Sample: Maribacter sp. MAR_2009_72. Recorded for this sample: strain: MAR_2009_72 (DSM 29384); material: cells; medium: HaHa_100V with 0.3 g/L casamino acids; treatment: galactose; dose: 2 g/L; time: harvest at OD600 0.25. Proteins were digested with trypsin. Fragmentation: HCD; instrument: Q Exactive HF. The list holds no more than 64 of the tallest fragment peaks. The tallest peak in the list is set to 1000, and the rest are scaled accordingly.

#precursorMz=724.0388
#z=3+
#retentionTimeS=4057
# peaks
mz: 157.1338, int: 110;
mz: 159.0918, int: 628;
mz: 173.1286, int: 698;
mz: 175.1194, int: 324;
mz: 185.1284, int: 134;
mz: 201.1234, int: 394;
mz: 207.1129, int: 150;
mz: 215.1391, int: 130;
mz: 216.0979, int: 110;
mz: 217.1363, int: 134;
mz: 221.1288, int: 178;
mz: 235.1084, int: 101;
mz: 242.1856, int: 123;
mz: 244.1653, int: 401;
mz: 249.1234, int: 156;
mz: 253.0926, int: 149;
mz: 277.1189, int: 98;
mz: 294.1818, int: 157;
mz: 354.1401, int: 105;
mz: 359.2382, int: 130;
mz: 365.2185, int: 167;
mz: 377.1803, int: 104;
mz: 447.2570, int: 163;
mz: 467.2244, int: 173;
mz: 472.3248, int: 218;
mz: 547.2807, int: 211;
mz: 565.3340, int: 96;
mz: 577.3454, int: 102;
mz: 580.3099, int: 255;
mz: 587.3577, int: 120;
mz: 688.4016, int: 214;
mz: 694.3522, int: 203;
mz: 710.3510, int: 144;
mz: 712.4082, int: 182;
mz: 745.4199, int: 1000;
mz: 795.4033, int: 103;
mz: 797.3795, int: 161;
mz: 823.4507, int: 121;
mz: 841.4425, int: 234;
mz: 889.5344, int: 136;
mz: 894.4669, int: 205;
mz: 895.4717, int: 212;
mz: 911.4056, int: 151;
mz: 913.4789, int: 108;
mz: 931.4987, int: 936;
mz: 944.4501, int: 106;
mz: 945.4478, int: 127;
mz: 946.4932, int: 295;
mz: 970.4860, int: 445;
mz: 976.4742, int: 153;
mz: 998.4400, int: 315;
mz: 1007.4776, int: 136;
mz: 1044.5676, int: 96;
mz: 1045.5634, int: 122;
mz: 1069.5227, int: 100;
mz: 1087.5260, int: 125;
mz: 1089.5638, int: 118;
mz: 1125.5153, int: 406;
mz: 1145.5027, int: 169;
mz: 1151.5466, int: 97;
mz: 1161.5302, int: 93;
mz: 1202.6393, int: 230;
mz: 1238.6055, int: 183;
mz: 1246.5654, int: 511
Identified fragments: y8 (970.4860) | y7 (841.4425) | y6 (712.4082) | y3 (365.2185) | y2 (294.1818) | b11 (1087.5260) | b2 (242.1856) | b11-18 (1069.5227) | y5 (565.3340)
Leading candidate: IKVPN[Deamidated]GSDTSSIEEFSIAFK (prob. 55%); or IKVPNGSDTSSIEEFSIAFK picked at isotope +1 (prob. 5%)
Either deamidation, or the instrument picked a heavier isotope.
Observed mass: 2169.095 Da
Probably mixed in: DHTLLNTQSDIWGTDIALR (3+), giving y1 (175.1194) | b2 (253.0926) | b3 (354.1401) | y3 (359.2382) | b4 (467.2244) | y4 (472.3248) | b5 (580.3099) | y6 (688.4016) | b6 (694.3522) | y7 (745.4199) | b7 (795.4033) | y8 (931.4987) | b10 (1125.5153) | b11 (1238.6055)